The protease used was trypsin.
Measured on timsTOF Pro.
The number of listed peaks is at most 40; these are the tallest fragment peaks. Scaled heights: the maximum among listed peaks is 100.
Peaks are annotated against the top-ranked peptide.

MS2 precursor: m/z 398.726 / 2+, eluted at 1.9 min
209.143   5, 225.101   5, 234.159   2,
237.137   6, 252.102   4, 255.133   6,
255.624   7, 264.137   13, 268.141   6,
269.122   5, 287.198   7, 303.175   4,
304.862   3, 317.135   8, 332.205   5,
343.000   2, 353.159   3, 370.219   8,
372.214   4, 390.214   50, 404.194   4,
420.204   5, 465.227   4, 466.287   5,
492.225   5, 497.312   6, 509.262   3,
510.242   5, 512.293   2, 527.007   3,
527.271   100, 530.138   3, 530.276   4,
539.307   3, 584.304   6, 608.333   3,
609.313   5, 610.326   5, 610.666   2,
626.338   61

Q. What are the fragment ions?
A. 303.175 is y2 +QR; 390.214 is y3 +S; 527.271 is y4 +H; 264.137 is y4++; 626.338 is y5 +V; 370.219 is y6++ +L; 509.262 is y4-H2O; 510.242 is y4-NH3; 255.133 is y4-H2O++; 255.624 is y4-NH3++; 608.333 is y5-H2O; 609.313 is y5-NH3; 225.101 is internal HS; 237.137 is internal VH; 353.159 is internal HSQ

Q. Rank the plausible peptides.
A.
#1 GLVHSQR [very strong]

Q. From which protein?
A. Adenylosuccinate lyase (purB, Q57DQ7), residues 353 to 359.

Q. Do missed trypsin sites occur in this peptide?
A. Zero missed sites.